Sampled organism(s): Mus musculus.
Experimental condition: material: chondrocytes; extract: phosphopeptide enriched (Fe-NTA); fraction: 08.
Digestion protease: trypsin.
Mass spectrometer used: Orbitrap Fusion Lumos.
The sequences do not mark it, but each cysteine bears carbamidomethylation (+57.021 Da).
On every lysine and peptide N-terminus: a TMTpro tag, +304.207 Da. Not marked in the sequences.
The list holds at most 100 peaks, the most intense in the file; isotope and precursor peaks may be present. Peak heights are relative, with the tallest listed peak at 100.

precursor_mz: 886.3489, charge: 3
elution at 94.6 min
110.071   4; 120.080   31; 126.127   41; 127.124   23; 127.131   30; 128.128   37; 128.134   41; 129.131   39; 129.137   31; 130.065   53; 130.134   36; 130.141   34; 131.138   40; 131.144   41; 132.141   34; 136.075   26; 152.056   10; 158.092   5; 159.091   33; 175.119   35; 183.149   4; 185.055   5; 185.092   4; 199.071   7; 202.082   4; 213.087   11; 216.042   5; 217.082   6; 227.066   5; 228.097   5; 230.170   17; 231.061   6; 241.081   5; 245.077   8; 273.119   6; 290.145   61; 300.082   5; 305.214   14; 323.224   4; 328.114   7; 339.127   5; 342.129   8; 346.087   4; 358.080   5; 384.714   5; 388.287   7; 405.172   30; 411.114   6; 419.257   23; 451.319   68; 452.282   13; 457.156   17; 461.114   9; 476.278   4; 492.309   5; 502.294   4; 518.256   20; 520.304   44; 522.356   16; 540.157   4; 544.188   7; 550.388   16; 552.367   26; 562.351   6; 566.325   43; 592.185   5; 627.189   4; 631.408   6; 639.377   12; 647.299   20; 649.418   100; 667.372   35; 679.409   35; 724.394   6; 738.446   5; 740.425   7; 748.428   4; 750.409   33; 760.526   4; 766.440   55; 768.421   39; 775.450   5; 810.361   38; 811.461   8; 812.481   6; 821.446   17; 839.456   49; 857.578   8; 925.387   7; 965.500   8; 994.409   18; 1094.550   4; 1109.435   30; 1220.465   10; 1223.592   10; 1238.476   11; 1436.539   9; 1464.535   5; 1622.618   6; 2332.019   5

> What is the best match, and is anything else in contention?
NTFTAWS(+79.97)EEDS(+79.97)DYEIDDR - firm

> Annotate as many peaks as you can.
y1 175.119, y2 290.145, y3 405.172, y4 518.256, y5 647.299, y6 810.361, y7 925.387, b1 419.257, b2 520.304, b3 667.372, b4 768.421, b5 839.456, y1-NH3 158.092, y2-NH3 273.119, y8-H3PO4 994.409, y9-H3PO4 1109.435, y10-H3PO4 1238.476, b2-H2O 502.294, b4-H2O 750.409, b5-H2O 821.446, b7-H3PO4 1094.550, b8-H3PO4 1223.592, a2 492.309, a3 639.377, a4 740.425, a5 811.461, ED-CO internal 217.082, ED-H2O internal 227.066, DD internal 231.061, ED internal 245.077, Imm-F 120.080, Imm-Y 136.075, Imm-W 159.091, cleaved tag 305.214, reporter 126.127, reporter 127.124, reporter 127.131, reporter 128.128, reporter 128.134, reporter 129.131, reporter 129.137, reporter 130.134, reporter 130.141, reporter 131.138, reporter 131.144, reporter 132.141

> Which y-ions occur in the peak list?
y1, y2, y3, y4, y5, y6 and y7.

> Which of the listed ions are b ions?
b1, b2, b3, b4 and b5.